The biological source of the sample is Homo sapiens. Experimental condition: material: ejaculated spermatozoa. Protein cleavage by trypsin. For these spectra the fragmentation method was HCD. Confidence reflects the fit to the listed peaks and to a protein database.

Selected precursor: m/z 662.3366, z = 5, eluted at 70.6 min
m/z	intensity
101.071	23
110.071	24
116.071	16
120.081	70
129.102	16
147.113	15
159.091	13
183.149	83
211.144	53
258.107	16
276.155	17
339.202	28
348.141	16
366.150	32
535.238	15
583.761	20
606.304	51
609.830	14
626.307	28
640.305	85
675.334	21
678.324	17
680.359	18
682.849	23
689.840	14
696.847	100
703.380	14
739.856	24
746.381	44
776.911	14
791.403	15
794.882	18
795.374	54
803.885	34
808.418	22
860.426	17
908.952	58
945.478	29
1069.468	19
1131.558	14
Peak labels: 147.11 y1 +K, 276.16 y2 +E, 680.36 y5 +YLQ, 808.42 y6 +Q, 945.48 y7 +H, 1131.56 y8 +W, 675.33 y10++ +FA, 739.86 y11++ +E, 803.89 y12++ +Q, 860.43 y13++ +L, 908.95 y14++ +P, 606.30 y14+++, 366.15 b3 +NNH, 678.32 b6 +PSK, 1069.47 b9 +FED, 535.24 b9++, 583.76 b10++ +P, 640.31 b11++ +I, 696.85 b12++ +L, 746.38 b13++ +V, 129.10 y1-H2O, 794.88 y12-H2O++, 795.37 y12-NH3++, 348.14 b3-H2O, 183.15 internal PI-CO, 211.14 internal PI, 258.11 internal QE, 339.20 internal PLQ, 101.07 immonium Q, 110.07 immonium H, 120.08 immonium F, 159.09 immonium W
Possible identities: {"NNHPSKFEDPILVPLQEFAWHQYLQEK": "99%"}
Mods: none; Calculated mass: 3306.6462 Da; Protein match: Probable inactive peptidyl-prolyl cis-trans isomerase-like 6 (PPIL6, Q8IXY8); Protein positions: 49-75; Organism: Homo sapiens